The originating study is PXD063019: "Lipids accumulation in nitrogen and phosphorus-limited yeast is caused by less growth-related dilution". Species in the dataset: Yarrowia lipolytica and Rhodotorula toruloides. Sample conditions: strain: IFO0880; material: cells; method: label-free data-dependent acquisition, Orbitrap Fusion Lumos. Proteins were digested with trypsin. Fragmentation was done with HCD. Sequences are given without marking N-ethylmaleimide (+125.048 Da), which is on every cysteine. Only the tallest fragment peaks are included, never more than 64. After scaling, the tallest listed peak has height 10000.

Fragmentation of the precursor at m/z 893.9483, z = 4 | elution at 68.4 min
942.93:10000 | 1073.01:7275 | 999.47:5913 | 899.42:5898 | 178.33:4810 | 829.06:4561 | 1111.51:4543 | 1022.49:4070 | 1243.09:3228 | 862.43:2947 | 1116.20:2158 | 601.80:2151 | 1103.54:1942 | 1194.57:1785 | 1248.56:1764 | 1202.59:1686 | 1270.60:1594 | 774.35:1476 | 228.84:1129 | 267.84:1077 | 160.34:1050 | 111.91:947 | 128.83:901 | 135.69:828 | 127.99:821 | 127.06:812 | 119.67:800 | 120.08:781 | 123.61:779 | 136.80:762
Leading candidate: LLPPSPPPTSTPSGVFISPDSHLHPSVYSNMGEK
How sure: 45%
Could also be: LLPPSPPPTSTPSGVFLSPDSHLHPSVYSNMGEK (45%)
The sequence fits with Ile and with Leu.
Neutral mass: 3571.764 Da
Interpreted peaks for the leading candidate: 120.08 immonium F; 829.06 y23^3; 899.42 y16^2; 942.93 y17^2; 999.47 y18^2; 1022.49 y29^3; 1073.01 y19^2; 1111.51 y10; 1116.20 y32^3; 1194.57 y22^2; 1243.09 y23^2; 1248.56 y11